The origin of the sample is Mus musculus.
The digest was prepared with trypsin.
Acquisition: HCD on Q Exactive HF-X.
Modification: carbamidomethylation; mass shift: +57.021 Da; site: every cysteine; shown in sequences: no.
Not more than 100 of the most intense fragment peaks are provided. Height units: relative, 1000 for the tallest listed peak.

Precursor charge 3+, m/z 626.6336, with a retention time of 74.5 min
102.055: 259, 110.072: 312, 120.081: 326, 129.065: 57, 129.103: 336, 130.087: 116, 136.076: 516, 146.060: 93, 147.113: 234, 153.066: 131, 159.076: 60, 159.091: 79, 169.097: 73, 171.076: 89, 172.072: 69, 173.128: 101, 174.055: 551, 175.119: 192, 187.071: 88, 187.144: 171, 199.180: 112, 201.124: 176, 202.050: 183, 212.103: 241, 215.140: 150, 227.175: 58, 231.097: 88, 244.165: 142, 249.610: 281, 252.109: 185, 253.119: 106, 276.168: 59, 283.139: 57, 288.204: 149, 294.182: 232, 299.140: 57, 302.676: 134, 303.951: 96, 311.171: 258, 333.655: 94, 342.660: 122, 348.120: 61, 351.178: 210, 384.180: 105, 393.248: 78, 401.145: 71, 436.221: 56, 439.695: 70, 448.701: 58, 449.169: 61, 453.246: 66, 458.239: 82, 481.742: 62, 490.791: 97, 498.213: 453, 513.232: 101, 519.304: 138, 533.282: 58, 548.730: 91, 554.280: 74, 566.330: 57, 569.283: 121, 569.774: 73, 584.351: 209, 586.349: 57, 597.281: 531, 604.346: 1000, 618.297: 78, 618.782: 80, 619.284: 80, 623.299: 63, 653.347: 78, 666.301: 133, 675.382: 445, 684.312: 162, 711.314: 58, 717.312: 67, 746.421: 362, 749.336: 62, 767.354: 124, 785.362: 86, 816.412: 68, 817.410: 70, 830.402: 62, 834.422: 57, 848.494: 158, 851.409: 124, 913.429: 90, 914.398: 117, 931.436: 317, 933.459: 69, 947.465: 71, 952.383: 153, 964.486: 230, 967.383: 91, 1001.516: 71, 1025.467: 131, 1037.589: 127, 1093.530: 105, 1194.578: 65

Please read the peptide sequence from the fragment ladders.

Precursor (3+) at m/z 626.6336: neutral mass 1876.879 Da.

Reading the y ions from the C-terminus, with water plus a proton (19.018) as the start:
y1 147.113: +128.095 = K
y2 294.182: +147.069 = F
y3 393.248: +99.066 = V
y5 604.346: +211.098 = a gap that could be N + P
y6 675.382: +71.036 = A
y7 746.421: +71.039 = A
y? 964.486: +218.065 = a gap that could be A + M(+15.99), or M + S
y? 1093.530: +129.044 = E
y? 1194.578: +101.048 = T
How far from the last y ion to MH+? 683.31 = a gap, left open

Reading the b ions from the N-terminus, with a proton (1.007) as the start:
b2 252.109: +251.102 = a gap that could be H + N
b3 351.178: +99.069 = V
b4 498.213: +147.035 = M(+15.99)
b5 597.281: +99.068 = V
b6 684.312: +87.031 = S
b7 785.362: +101.050 = T
b8 914.398: +129.036 = E

Sequence with mass gaps: <gap 251.102>VM(+15.99)VSTE<gap 218.065>AA<gap 211.098>VFK.

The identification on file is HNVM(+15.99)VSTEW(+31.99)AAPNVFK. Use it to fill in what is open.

251.102 = HN (calculated 251.102)
218.065 = W(+31.99) (calculated 218.069)
211.098 = PN (calculated 211.096)
Peptide mass: 1876.878 Da (calculated).

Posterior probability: 0.90
Peak identities:
Imm-E: 102.055
Imm-H: 110.072
Imm-F: 120.081
y1-H2O+: 129.103
y1-NH3+: 130.087
y1+: 147.113
Imm-W: 159.091
internal-AP: 169.097
internal-PN: 212.103
internal-TE: 231.097
b4++: 249.610
b2+: 252.109
y2-H2O+: 276.168
internal-APN: 283.139
y2+: 294.182
b5++: 299.140
y5++: 302.676
internal-PNV: 311.171
b6-H2O++: 333.655
b6++: 342.660
internal-EW(+31.99): 348.120
b3+: 351.178
b7-H2O++: 384.180
y3+: 393.248
b8-H2O++: 448.701
internal-TEW(+31.99): 449.169
internal-PNVF: 458.239
b4+: 498.213
b5-CH4SO+: 533.282
a5+: 569.283
b5+: 597.281
y5+: 604.346
b6-H2O+: 666.301
y6+: 675.382
b6+: 684.312
y7+: 746.421
b7-H2O+: 767.354
b7+: 785.362
b8+: 914.398
y8-NH3+: 947.465
y8+: 964.486
y9+: 1093.530
y10+: 1194.578